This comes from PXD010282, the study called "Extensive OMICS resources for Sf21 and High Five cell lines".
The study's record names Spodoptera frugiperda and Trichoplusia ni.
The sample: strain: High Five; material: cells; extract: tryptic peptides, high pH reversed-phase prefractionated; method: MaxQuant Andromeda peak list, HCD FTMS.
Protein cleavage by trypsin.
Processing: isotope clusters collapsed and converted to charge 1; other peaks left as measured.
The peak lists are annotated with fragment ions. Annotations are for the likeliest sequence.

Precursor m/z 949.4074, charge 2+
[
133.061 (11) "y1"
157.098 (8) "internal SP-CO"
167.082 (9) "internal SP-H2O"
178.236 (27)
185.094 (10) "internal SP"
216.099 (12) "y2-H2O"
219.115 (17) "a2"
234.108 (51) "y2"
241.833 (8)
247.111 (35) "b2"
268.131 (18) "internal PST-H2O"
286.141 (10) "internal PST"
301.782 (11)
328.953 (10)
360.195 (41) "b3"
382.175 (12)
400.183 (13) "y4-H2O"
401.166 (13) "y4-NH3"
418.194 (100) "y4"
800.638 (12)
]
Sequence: M(ox)VLANTENSGSGTDSPSTN 0.90
Modified residues: oxidation on M1
Calculated monoisotopic mass: 1896.8007 Da
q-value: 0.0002
Taxon: Trichoplusia ni